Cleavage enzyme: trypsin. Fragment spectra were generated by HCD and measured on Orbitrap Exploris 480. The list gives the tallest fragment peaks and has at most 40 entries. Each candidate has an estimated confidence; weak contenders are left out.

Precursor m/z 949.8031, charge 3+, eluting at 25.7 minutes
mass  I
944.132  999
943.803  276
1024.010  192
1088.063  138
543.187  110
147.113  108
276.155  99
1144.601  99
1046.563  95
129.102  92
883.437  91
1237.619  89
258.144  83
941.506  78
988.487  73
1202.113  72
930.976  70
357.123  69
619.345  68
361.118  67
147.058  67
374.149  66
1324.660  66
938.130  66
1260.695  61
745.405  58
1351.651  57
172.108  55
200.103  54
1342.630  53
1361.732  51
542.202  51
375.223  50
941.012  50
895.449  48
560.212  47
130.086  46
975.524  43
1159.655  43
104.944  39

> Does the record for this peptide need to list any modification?
Yes, it carries propionamide on C3.

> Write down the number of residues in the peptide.
Peptide length = 26 residues.

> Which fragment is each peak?
147.113 y1+ +K, 276.155 y2+ +E, 375.223 y3+ +V, 619.345 y5+ +PF, 975.524 y8+ +ERA, 1046.563 y9+ +A, 1159.655 y10+ +L, 1260.695 y11+ +T, 1361.732 y12+ +T, 745.405 y13++ +Q, 895.449 y16++ +AND, 930.976 y17++ +A, 988.487 y18++ +D, 1024.010 y19++ +A, 1088.063 y20++ +K, 1144.601 y21++ +L, 1202.113 y22++ +D, 1237.619 y23++ +A, 1324.660 y24++ +C[+71.0371], 883.437 y24+++, 200.103 b2+ +QA, 374.149 b3+ +C[+71.0371], 560.212 b5+ +AD, 129.102 y1-H2O+, 130.086 y1-NH3+, 258.144 y2-H2O+, 1351.651 y25-NH3++, 357.123 b3-NH3+, 542.202 b5-H2O+, 543.187 b5-NH3+, 1342.630 b25-NH3++, 172.108 a2+, 943.803 p-H2O+++, 944.132 p-NH3+++, 361.118 internal-C[+71.0371]AD

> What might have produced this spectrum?
QAC[+71.0371]ADLKADAANDQTTLAERAPFVEK 90%